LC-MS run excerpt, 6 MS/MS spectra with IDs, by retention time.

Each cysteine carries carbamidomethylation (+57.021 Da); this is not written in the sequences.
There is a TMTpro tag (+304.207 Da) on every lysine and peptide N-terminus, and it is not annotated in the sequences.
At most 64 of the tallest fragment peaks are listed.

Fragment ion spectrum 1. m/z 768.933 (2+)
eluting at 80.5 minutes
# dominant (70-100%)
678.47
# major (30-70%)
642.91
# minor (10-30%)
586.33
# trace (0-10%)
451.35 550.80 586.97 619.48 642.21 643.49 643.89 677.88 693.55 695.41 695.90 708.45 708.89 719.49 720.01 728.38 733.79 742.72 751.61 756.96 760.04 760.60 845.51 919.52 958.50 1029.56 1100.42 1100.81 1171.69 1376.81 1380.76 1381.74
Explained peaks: {"586.33": "b9 2+", "760.04": "prec-H2O 2+", "1171.69": "b9"}
Shortlist:
* IVNEPTAAALAY (confidence 0.90)
Modifications: only the fixed ones | Bond coverage: 1 of 11 | Stretches of unproven order: I1-A9, L10-Y12

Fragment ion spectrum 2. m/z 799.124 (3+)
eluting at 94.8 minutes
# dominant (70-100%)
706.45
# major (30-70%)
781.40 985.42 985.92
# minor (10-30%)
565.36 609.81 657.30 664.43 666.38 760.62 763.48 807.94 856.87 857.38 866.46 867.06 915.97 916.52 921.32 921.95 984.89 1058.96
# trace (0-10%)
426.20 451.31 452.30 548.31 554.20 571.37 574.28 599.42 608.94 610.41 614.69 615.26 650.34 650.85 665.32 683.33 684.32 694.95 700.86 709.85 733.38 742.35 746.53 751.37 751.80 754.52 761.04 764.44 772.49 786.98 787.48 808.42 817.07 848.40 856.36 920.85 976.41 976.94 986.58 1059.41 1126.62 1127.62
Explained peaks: {"451.31": "y1", "548.31": "y2-NH3", "565.36": "y2", "609.81": "b9 2+", "657.30": "b10-H2O 2+", "664.43": "y3", "665.32": "y3 13C", "666.38": "b10 2+", "733.38": "b4", "760.62": "b12 2+", "763.48": "y4", "764.44": "y4 13C", "807.94": "b13-H2O 2+", "817.07": "b13 2+", "857.38": "b14-H2O 2+", "866.46": "b14 2+", "915.97": "b15 2+"}
Shortlist:
* IAEDVEGEALSTLVVNK (confidence 0.90)
Modifications: only the fixed ones | Bond coverage: 8 of 16 | Stretches of unproven order: I1-D4, V5-A9, S11-T12

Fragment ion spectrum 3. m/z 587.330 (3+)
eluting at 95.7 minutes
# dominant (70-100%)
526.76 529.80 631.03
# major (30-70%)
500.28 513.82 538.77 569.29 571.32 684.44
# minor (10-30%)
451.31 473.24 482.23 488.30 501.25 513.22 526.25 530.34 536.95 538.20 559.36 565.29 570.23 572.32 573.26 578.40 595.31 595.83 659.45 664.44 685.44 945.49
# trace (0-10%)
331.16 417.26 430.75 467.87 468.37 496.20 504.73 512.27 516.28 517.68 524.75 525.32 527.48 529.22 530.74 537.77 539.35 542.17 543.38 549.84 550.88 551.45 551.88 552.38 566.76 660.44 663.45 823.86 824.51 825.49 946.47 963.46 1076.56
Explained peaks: {"473.24": "b6-H2O 2+", "482.23": "b6 2+ or y4-H2O", "500.28": "y4", "501.25": "y4 13C", "529.80": "b7-H2O 2+", "538.77": "b7 2+", "571.32": "y5", "572.32": "y5 13C", "595.31": "b8 2+", "631.03": "b9 2+", "684.44": "y6", "685.44": "y6 13C", "945.49": "b6-H2O", "946.47": "b6-H2O 13C", "963.46": "b6", "1076.56": "b7"}
Shortlist:
* DIDLDSLLAPDIR (confidence 0.90)
Modifications: only the fixed ones | Bond coverage: 4 of 12 | Stretches of unproven order: D1-S6, P10-R13

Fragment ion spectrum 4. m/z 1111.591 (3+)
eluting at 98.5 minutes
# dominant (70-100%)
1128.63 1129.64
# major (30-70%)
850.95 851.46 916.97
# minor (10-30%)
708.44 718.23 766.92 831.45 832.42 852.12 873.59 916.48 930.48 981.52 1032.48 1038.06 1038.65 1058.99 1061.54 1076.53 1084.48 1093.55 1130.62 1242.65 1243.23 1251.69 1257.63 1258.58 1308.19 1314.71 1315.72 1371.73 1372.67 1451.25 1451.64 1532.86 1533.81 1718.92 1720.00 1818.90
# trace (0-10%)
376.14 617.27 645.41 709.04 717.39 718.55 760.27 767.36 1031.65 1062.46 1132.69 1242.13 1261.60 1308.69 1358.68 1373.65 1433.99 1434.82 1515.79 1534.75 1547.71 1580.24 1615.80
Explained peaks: {"376.14": "b1", "617.27": "y6", "645.41": "b4", "717.39": "b12 2+", "718.23": "y7", "766.92": "b13 2+", "831.45": "y8", "832.42": "y8 13C", "850.95": "b15-H2O 2+", "873.59": "b6", "916.97": "b16 2+", "930.48": "y9", "981.52": "b17 2+", "1038.06": "b19 2+", "1128.63": "y11", "1132.69": "b9", "1257.63": "y12", "1308.19": "b24 2+", "1314.71": "y13", "1358.68": "b25 2+", "1371.73": "y14", "1451.25": "b27 2+", "1532.86": "b13", "1533.81": "b13 13C", "1718.92": "b15", "1720.00": "b15 13C"}
Shortlist:
* AVGIDLGTTN(+0.98)SVVSVLEGGEPTVITNAEGAR selected as M+1 (confidence 0.90)
Modifications: deamidation on N10 | Bond coverage: 17 of 30 | Stretches of unproven order: V2-I4, D5-L6, G7-T9, N10-V12, S14-V15, P21-T22, N26-A27, E28-R31

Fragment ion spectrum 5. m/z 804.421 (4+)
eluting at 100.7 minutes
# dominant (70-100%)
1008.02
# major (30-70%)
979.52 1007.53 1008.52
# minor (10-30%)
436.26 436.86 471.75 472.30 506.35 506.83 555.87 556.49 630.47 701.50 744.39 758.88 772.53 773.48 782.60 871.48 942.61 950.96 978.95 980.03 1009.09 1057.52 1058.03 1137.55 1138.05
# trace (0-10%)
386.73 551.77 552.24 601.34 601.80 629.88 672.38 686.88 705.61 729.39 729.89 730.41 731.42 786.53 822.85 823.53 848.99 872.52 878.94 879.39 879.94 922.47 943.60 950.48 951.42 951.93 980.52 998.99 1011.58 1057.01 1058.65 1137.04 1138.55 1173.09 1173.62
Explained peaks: {"630.47": "b3", "672.38": "y6", "701.50": "b4", "729.39": "y13 2+", "772.53": "b5", "773.48": "b5 13C", "871.48": "b6", "872.52": "b6 13C", "922.47": "y17 2+", "942.61": "b7", "943.60": "b7 13C", "950.96": "y18 2+", "978.95": "y19 2+", "1007.53": "y20 2+", "1057.52": "y21 2+", "1137.55": "y22 2+"}
Shortlist:
* LPDAAVACVGGGSNAIGLFHAFIPDADVR (confidence 0.85)
Modifications: only the fixed ones | Bond coverage: 12 of 28 | Stretches of unproven order: L1-D3, S13-I16, G17-I23, P24-R29

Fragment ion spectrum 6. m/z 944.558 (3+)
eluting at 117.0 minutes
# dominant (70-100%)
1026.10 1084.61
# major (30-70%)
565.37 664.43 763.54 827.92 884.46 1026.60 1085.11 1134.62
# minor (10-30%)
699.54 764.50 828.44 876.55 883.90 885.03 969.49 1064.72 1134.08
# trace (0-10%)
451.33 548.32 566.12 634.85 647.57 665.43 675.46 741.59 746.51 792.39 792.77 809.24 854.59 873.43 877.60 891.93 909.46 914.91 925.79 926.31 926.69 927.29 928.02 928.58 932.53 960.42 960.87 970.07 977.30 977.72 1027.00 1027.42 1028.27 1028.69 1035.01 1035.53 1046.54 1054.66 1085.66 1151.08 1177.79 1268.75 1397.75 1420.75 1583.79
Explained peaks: {"451.33": "y1", "548.32": "y2-NH3", "565.37": "y2", "664.43": "y3", "665.43": "y3 13C", "699.54": "b10 2+", "741.59": "b4", "746.51": "y4-NH3", "763.54": "y4", "764.50": "y4 13C", "792.39": "b12 2+", "827.92": "b13 2+", "854.59": "b5", "876.55": "y5", "877.60": "y5 13C", "884.46": "b14 2+", "925.79": "b6", "928.02": "b15 2+", "969.49": "b16-H2O 2+", "977.72": "y6", "1026.10": "b17-H2O 2+", "1035.01": "b17 2+", "1054.66": "b7", "1064.72": "y7", "1084.61": "b18 2+", "1134.62": "b19 2+", "1177.79": "y8", "1268.75": "b9", "1397.75": "b10", "1583.79": "b12"}
Shortlist:
* PLLIIAEDVEGEALSTLVVNK (confidence 0.99)
Modifications: only the fixed ones | Bond coverage: 15 of 20 | Stretches of unproven order: P1-I4, D8-V9, G11-E12

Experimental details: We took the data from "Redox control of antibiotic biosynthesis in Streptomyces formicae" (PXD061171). Organism of origin: Streptomyces formicae. Sample details: material: whole-cell biomass; medium: SFM agar; time: 5 days growth. Digestion of the proteins employed trypsin. Instrument used: Orbitrap Eclipse. Fragmentation used: CID. Low-resolution MS/MS; allow 0.5 m/z on fragment masses.